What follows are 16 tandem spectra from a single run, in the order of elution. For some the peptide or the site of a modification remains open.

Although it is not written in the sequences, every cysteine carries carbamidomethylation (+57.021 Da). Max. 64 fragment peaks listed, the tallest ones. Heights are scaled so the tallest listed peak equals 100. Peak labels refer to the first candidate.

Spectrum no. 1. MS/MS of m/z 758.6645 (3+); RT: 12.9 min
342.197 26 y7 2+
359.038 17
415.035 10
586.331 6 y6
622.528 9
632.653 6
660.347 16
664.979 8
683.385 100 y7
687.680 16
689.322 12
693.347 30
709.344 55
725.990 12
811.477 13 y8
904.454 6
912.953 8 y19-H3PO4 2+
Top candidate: S[Phospho]PSDAGKS[Phospho]SGDEGKKPPSGIGR, probability 20%; alternatively S[Phospho]PSDAGKSS[Phospho]GDEGKKPPSGIGR, probability 20%; alternatively S[Phospho]PS[Phospho]DAGKSSGDEGKKPPSGIGR, probability 10%
The peaks do not settle the modification site.

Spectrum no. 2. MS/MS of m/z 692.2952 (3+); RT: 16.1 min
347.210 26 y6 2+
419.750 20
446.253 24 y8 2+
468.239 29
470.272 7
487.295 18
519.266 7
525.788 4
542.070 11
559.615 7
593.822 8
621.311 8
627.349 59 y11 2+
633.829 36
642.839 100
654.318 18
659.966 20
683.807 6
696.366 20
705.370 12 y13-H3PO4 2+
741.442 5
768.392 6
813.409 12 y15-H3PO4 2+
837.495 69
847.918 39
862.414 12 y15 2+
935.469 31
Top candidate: S[Phospho]PSSESS[Phospho]PQHPTPPARPR, probability 60%; alternatively S[Phospho]PSSES[Phospho]SPQHPTPPARPR, probability 15%; alternatively SPS[Phospho]SESS[Phospho]PQHPTPPARPR, probability 10%
The peaks do not settle the modification site.

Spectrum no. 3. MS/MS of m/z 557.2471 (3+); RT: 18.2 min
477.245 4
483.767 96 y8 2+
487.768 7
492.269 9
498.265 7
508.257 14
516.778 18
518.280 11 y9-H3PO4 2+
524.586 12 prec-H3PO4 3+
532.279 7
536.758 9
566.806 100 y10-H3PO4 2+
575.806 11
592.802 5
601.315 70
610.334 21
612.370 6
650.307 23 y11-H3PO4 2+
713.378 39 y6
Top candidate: GSKS[Phospho]PS[Phospho]PRPNMPVR, probability 90%
Explained intensity: 60%
Bond coverage: 2 of 13
Order taken from the database: G1-S6, P7-R8, P9-R14

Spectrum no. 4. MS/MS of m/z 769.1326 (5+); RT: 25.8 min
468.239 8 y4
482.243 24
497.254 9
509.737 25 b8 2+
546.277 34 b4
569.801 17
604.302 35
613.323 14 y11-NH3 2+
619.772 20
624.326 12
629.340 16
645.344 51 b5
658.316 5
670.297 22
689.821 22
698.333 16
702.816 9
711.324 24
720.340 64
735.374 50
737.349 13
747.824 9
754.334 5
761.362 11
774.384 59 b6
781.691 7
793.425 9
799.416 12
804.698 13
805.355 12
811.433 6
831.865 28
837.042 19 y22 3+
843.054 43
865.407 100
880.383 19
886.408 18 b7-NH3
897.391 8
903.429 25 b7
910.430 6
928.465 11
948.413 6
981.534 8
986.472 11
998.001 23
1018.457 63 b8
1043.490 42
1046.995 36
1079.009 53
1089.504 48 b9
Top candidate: FRNQVEEDAEDS[Phospho]GEADDEEKPEIHKPGQNSFSK, probability 40%; alternatively FRNQVEEDAEDSGEADDEEKPEIHKPGQNS[Phospho]FSK, probability 25%; alternatively FRNQVEEDAEDSGEADDEEKPEIHKPGQNSFS[Phospho]K, probability 25%
The peaks do not settle the modification site.

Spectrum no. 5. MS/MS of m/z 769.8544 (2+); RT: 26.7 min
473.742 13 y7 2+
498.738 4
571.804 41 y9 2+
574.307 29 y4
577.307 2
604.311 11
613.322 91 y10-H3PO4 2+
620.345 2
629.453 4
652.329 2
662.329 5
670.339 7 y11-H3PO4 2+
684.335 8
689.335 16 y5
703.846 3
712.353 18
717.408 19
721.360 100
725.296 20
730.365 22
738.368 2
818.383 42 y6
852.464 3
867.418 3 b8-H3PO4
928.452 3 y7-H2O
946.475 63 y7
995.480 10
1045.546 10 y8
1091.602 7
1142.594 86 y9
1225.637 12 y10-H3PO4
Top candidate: TNT[Phospho]PVKEDWNVR, probability 99%
Explained intensity: 63%
Bond coverage: 6 of 11
Order taken from the database: T1-T3, W9-R12

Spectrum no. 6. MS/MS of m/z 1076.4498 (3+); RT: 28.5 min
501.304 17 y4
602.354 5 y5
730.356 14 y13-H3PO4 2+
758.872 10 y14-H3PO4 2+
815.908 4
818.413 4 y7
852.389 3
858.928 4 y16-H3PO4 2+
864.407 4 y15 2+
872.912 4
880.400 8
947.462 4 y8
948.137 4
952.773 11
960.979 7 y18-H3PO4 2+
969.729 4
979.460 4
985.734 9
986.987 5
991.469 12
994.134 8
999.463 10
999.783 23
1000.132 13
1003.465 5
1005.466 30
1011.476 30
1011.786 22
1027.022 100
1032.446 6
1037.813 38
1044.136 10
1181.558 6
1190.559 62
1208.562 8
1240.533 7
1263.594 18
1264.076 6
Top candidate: AS[Phospho]TNNESSNHSFGSLGSLS[Phospho]DKESETPEKK, probability 10%; alternatively ASTNNES[Phospho]SNHSFGSLGSLS[Phospho]DKESETPEKK, probability 10%; alternatively AS[Phospho]TNNESSNHSFGSLGS[Phospho]LSDKESETPEKK, probability 10%; alternatively ASTNNES[Phospho]SNHSFGSLGS[Phospho]LSDKESETPEKK, probability 5%
The peaks do not settle the modification site.

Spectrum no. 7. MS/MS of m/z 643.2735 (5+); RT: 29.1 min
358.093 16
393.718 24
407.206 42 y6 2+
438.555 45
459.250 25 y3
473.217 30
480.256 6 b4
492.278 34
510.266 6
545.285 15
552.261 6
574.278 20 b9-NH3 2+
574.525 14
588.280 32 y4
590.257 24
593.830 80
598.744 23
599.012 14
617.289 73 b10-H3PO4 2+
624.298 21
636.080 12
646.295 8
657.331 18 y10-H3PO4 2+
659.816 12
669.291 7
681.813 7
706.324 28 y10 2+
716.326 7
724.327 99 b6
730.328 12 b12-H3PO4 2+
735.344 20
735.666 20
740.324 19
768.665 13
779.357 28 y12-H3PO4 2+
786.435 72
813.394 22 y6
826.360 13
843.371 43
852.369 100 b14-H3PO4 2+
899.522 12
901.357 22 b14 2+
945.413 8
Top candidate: RPPEEDFRHS[Phospho]PEEDFRQS[Phospho]PQEHFR, probability 90%
Explained intensity: 46%
Bond coverage: 6 of 23
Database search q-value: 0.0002
Order taken from the database: R1-E4, E5-D6, F7-D14, F15-S18, P19-Q20, H22-R24

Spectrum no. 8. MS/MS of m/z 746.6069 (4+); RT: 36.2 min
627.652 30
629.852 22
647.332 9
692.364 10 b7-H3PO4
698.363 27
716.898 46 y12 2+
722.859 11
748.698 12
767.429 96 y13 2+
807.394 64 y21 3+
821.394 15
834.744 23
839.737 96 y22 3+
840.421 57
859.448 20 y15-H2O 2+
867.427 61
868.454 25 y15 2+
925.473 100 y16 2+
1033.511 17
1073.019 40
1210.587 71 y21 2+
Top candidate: VSVT[Phospho]PPEESQNSDTPPRPDRLPLDEK, probability 55%; alternatively VS[Phospho]VTPPEESQNSDTPPRPDRLPLDEK, probability 35%
The peaks do not settle the modification site.

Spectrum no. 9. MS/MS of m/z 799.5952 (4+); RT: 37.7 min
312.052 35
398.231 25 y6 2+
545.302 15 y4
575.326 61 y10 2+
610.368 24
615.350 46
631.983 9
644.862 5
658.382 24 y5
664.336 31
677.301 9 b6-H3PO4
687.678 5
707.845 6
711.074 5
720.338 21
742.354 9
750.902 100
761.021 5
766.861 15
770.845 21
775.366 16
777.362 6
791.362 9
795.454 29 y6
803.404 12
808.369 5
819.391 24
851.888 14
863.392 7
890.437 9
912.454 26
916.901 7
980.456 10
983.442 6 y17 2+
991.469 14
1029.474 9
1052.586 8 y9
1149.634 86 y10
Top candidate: EQHNVS[Phospho]PRDSAEGNDS[Phospho]YPSGIHLELQR, probability 40%; alternatively EQHNVS[Phospho]PRDS[Phospho]AEGNDSYPSGIHLELQR, probability 25%; alternatively EQHNVS[Phospho]PRDSAEGNDSY[Phospho]PSGIHLELQR, probability 15%
The peaks do not settle the modification site.

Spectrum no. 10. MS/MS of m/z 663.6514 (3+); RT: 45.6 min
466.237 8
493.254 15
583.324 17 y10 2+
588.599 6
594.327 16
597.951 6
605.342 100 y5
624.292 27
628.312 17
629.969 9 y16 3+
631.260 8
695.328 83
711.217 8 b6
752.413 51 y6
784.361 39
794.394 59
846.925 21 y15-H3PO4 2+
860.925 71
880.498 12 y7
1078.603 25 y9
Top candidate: TPS[Phospho]SEEISPTKFPGLYR, probability 30%; alternatively TPSS[Phospho]EEISPTKFPGLYR, probability 30%; alternatively TPSSEEIS[Phospho]PTKFPGLYR, probability 15%; alternatively T[Phospho]PSSEEISPTKFPGLYR, probability 15%
The peaks do not settle the modification site.

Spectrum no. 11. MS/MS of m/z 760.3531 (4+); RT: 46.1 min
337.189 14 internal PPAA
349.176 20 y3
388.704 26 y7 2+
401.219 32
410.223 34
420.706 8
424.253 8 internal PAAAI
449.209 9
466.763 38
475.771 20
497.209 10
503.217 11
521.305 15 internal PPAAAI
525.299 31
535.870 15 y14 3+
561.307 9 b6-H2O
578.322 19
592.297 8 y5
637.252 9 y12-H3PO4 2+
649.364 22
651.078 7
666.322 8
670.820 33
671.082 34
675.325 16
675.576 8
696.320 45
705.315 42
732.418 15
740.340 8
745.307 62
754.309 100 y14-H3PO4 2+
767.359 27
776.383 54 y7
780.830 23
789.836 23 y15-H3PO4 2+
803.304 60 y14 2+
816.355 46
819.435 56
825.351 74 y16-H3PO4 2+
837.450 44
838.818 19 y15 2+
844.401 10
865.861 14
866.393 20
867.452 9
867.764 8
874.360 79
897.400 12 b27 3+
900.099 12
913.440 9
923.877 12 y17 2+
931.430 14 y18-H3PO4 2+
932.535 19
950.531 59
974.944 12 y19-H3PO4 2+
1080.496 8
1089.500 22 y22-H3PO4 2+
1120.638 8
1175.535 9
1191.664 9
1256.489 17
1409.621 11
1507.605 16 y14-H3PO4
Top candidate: ELPPAAAIGATSLVAAPHS[Phospho]SSSS[Phospho]PSKDSSR, probability 15%; alternatively ELPPAAAIGATSLVAAPHSS[Phospho]SSS[Phospho]PSKDSSR, probability 15%; alternatively ELPPAAAIGATSLVAAPHSSS[Phospho]SS[Phospho]PSKDSSR, probability 10%; alternatively ELPPAAAIGATSLVAAPHSSSS[Phospho]S[Phospho]PSKDSSR, probability 10%
The peaks do not settle the modification site.

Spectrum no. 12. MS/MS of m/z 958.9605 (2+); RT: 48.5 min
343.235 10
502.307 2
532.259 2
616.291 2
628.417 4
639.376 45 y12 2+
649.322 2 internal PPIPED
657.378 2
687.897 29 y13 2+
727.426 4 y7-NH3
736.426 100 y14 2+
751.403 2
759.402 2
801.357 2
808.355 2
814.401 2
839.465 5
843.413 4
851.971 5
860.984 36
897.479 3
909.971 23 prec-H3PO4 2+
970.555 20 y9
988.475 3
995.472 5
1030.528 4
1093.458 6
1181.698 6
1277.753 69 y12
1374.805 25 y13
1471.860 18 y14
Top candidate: T[Phospho]PS[Phospho]PPPPIPEDIALGKK, probability 90%
Explained intensity: 75%
Bond coverage: 4 of 16
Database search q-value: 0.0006
Order taken from the database: T1-S3, P6-I8, P9-K17

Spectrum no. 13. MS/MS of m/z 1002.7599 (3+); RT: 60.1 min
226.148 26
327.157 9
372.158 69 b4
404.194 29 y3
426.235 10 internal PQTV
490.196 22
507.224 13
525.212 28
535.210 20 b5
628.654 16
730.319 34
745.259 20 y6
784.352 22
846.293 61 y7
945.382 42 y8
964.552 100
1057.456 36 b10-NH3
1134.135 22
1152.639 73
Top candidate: DANAYPQTVNEDICVEELVTSSS[Phospho]PCK, probability 45%; alternatively DANAYPQTVNEDICVEELVTSS[Phospho]SPCK, probability 10%; alternatively DANAYPQTVNEDICVEELVTS[Phospho]SSPCK, probability 5%
The peaks do not settle the modification site.

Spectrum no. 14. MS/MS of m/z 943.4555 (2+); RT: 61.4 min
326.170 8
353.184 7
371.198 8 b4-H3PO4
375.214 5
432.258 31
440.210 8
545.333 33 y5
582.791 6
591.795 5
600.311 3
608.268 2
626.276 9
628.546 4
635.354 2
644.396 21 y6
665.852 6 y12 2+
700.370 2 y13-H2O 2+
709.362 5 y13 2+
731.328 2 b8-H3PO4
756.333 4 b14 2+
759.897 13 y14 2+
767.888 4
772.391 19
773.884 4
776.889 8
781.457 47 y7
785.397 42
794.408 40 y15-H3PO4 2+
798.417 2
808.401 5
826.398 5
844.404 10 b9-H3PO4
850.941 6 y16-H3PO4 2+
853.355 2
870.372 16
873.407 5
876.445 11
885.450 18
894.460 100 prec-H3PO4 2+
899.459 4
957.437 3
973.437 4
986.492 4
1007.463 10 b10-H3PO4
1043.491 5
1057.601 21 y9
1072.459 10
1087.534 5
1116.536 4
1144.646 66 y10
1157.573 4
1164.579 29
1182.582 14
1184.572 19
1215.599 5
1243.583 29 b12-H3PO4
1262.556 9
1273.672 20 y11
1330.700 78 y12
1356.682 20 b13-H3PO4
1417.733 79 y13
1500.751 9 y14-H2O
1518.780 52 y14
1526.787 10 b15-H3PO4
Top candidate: SLS[Phospho]TSGESLYHVLGLDK, probability 90%; alternatively S[Phospho]LSTSGESLYHVLGLDK, probability 10%
The peaks do not settle the modification site.
Explained intensity: 67%
Bond coverage: 10 of 16
Order taken from the database: S1-S3, L9-Y10, L13-G14, L15-K17

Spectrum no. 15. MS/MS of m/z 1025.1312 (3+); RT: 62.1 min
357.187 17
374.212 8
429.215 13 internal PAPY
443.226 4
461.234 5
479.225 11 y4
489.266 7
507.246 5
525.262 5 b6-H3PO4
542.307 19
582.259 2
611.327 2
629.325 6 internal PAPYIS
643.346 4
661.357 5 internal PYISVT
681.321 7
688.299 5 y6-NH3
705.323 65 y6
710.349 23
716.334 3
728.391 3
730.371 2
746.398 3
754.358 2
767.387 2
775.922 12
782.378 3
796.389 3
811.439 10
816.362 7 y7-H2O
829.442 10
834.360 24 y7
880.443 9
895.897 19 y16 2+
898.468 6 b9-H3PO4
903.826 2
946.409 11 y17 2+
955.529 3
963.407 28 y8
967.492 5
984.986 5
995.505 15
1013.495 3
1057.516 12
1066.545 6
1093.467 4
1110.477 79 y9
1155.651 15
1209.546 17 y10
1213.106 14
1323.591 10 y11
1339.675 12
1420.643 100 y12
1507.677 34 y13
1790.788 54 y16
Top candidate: STS[Phospho]VPAPYISVTPDASPNVFEEPESNMK, probability 40%; alternatively S[Phospho]TSVPAPYISVTPDASPNVFEEPESNMK, probability 25%; alternatively ST[Phospho]SVPAPYISVTPDASPNVFEEPESNMK, probability 10%; alternatively STSVPAPYIS[Phospho]VTPDASPNVFEEPESNMK, probability 5%
The peaks do not settle the modification site.

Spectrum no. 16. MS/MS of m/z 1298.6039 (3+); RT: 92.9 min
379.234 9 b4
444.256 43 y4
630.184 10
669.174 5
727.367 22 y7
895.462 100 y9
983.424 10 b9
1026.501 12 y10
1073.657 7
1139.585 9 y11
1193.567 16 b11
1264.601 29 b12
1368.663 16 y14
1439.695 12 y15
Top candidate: APPLPDS[Phospho]PQPLAS[Phospho]SPGPW[Oxidation]GLEALAGGDLMPAPADPTAR, probability 50%; alternatively APPLPDS[Phospho]PQPLAS[Phospho]SP[Oxidation]GPWGLEALAGGDLMPAPADPTAR, probability 35%
The peaks do not settle the modification site.

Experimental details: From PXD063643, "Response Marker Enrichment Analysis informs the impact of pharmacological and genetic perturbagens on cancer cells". Sample origin: Homo sapiens. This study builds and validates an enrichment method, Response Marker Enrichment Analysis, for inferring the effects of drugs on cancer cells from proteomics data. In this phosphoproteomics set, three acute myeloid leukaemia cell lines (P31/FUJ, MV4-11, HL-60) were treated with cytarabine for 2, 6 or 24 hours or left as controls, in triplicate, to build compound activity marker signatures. Experimental condition: strain: P31/FUJ; material: acute myeloid leukaemia cell line cells; health: acute myeloid leukaemia; treatment: cytarabine; dose: 2 µM; time: 24 h; extract: phosphopeptide enrichment (TiO2). The peptides come from proteins digested with trypsin. Instrument | Q Exactive.